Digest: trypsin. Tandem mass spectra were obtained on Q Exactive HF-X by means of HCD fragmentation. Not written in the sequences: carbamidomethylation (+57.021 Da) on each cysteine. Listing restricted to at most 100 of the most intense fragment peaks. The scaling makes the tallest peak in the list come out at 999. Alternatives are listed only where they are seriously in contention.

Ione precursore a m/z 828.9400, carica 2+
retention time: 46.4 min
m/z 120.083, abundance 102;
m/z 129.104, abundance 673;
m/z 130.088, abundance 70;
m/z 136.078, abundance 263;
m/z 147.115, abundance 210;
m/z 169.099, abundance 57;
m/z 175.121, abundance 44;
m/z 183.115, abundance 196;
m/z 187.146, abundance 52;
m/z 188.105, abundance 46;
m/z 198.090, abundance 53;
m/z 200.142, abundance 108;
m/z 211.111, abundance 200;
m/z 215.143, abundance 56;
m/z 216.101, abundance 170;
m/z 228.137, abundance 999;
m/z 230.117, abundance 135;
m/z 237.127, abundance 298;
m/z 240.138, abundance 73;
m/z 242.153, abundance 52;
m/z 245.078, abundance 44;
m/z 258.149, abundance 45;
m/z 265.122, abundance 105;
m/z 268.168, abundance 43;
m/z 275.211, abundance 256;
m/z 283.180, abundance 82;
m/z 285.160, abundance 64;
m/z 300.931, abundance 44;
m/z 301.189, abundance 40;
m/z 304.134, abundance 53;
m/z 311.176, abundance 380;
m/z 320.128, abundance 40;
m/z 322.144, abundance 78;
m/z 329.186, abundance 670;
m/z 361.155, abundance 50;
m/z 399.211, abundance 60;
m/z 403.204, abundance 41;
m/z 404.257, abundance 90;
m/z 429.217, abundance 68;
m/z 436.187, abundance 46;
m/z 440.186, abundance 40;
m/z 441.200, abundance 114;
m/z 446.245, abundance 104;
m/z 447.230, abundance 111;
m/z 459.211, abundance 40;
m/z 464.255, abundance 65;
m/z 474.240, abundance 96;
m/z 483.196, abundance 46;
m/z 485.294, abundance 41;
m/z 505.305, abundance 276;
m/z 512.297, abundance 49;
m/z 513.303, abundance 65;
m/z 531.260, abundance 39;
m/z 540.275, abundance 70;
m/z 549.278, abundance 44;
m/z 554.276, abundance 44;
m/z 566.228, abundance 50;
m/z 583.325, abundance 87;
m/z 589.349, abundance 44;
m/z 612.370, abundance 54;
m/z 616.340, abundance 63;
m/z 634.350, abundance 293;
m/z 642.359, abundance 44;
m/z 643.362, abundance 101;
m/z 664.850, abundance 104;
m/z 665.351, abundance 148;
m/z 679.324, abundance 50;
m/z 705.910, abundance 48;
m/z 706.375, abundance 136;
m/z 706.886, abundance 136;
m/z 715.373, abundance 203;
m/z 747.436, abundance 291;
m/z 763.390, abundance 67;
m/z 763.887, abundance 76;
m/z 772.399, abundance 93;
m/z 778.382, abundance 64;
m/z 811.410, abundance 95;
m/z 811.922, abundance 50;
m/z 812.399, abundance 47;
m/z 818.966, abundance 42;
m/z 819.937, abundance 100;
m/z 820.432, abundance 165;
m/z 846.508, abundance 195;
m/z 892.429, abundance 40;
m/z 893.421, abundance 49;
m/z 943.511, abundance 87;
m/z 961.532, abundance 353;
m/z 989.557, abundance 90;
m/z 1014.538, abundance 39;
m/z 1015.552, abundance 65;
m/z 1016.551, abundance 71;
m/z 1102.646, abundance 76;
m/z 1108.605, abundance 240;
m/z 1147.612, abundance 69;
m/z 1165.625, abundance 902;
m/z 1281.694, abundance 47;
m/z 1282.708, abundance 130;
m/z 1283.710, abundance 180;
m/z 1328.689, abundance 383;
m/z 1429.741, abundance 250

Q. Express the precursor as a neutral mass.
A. Take the m/z, subtract 1.00728, multiply what remains by 2, and you get 1655.865 Da.

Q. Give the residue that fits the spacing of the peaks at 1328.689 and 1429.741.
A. The distance between the peaks is 101.052, which fits the residue mass of threonine (T), 101.048.

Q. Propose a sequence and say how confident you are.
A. LNTYGFDVIETEKK
Confidence: confident
Next best: nothing close

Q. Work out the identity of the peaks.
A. imm F (120.083), y1-H2O+ (129.104), y1-NH3+ (130.088), imm Y (136.078), y1+ (147.115), int NT-CO (188.105), int NT-H2O (198.090), a2+ (200.142), b2-NH3+ (211.111), int NT (216.101), b2+ (228.137), int TY-CO (237.127), int EK-H2O (240.138), int EK (258.149), int TY (265.122), y2+ (275.211), a3+ (301.189), int TYG-H2O (304.134), b3-H2O+ (311.176), int GFD (320.128), int TYG (322.144), b3+ (329.186), y3+ (404.257), int NTYG (436.187), b4-H2O+ (474.240), int YGFD (483.196), y4+ (505.305), b5-H2O+ (531.260), b5+ (549.278), y5-H2O+ (616.340), y5+ (634.350), y11++ (664.850), y11++ isotope (665.351), b6-NH3+ (679.324), y12-H2O++ (706.375), y12++ (715.373), y6+ (747.436), y13-H2O++ (763.390), y13-NH3++ (763.887), y13++ (772.399), parent-H2O++ (819.937), parent-NH3++ (820.432), y7+ (846.508), b8-H2O+ (892.429), b8-NH3+ (893.421), y8+ (961.532), y9+ (1108.605), y10-H2O+ (1147.612), y10+ (1165.625), y11+ (1328.689), y12+ (1429.741)

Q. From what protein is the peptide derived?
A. Uncharacterized protein (RAK27_03275, A0AAW9JSW1, Carnobacterium maltaromaticum), residues 149 to 162.

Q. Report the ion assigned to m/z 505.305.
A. For m/z 505.305, the assignment is y4+: the last 4 residues (TEKK), charge 1+.

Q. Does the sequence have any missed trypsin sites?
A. After K13; 1 in total.

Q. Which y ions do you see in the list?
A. y1, y2, y3, y4, y5, y6, y7, y8, y9, y10, y11, y12 and y13.